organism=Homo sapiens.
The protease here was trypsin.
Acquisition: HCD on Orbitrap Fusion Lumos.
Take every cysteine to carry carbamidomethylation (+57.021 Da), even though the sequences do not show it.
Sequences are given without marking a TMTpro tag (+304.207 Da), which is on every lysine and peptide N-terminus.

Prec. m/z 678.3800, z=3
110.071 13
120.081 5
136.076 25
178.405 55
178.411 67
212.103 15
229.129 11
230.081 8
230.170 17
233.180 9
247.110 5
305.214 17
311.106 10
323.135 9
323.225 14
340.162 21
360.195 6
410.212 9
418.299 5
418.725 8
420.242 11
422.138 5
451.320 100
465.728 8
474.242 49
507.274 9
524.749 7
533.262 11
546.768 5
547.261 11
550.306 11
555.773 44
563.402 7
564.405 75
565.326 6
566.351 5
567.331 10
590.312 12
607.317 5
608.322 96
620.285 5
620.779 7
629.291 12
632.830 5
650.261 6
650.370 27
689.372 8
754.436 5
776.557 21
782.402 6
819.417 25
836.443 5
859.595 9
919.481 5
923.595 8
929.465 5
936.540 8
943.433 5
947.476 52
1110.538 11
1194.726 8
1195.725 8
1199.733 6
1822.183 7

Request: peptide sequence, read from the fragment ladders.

The neutral mass of the precursor (m/z 678.3800, 3+) is 2032.118 Da.

y series, reading in from the C-terminus, initial value water plus a proton (19.018):
y1 451.320: +432.302 = K(+304.21)
y2 564.405: +113.085 = L/I
y4 776.557: +212.152 = perhaps L/I + V (order unknown)
y5 923.595: +147.038 = M(+15.99)
The gap from the last y ion to the whole peptide (MH+) is 1109.53, which corresponds to an unresolved gap

The b ions, taken from the N-terminus, build up from a proton (1.007):
b1 420.242: +419.235 = D with the terminal +304.21
b2 507.274: +87.032 = S
b3 608.322: +101.048 = T
b5 819.417: +211.095 = perhaps N + P (order unknown)
b6 947.476: +128.059 = Q
b7 1110.538: +163.062 = Y

From these steps alone: DST<211.095>QYM[Oxidation]<212.152>LK. I and L are not distinguished.

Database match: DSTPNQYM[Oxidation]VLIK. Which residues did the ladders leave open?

211.095 = PN (calculated 211.096)
212.152 = VL (calculated 212.152)
The whole peptide comes to 2032.116 Da, against 2032.118 measured.

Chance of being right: 99%
Matched peaks:
136.076 immonium Y
212.103 internal PN
247.110 internal M[Oxidation]V
305.214 whole tag
311.106 internal YM[Oxidation]
340.162 internal PNQ
360.195 internal M[Oxidation]VL
420.242 b1
451.320 y1
507.274 b2
564.405 y2
590.312 b3-H2O
608.322 b3
650.261 internal PNQYM[Oxidation]
776.557 y4
819.417 b5
859.595 y5-CH4SO
919.481 a6
923.595 y5
929.465 b6-H2O
947.476 b6
1110.538 b7